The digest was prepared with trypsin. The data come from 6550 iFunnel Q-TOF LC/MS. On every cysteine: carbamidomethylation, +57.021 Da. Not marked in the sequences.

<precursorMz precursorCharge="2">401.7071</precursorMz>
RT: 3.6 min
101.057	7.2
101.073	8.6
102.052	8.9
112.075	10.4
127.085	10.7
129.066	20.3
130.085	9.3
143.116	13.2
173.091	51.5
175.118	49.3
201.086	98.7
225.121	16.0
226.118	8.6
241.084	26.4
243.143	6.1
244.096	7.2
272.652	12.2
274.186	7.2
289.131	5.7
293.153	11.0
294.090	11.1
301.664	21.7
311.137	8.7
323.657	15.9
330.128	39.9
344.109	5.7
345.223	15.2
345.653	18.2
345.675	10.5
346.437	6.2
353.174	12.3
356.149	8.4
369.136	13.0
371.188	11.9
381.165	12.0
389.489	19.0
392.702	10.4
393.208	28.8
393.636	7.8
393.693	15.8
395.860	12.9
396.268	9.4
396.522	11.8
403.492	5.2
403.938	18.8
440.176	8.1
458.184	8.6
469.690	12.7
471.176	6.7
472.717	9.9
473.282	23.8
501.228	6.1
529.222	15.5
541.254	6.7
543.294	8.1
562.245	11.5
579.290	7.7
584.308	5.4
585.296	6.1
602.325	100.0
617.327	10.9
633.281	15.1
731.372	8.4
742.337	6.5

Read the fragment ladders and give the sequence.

Precursor at m/z 401.7071 and 2+, hence neutral mass 801.400 Da.

y ladder as read from the C-terminus, with water plus a proton (19.018) as the base:
y1 175.118: +156.100 = R
y2 274.186: +99.068 = V
y3 345.223: +71.037 = A
y4 473.282: +128.059 = Q
y5 602.325: +129.043 = E
y6 731.372: +129.047 = E
End of the y ladder to MH+: 71.03 = A

Starting from a proton (1.007), the b series reads from the N-terminus:
b2 201.086: +200.079 = a gap consistent with A + E
b3 330.128: +129.042 = E
b4 458.184: +128.056 = Q
b5 529.222: +71.038 = A
Mass difference, last b ion to MH+ minus H2O: 255.17 = a gap consistent with R + V

For the matched peptide, AEEQAVR, the calculated mass is 801.398 Da.

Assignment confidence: 99%
Peak assignments: a2 (173.09), y1 (175.12), b2 (201.09), y2 (274.19), y5-NH3^2 (293.15), y5^2 (301.66), b3 (330.13), y3 (345.22), precursor-H2O^2 (392.70), b4-H2O (440.18), b4 (458.18), y4 (473.28), a5 (501.23), b5 (529.22), y5-H2O (584.31), y5-NH3 (585.30), y5 (602.33), y6 (731.37)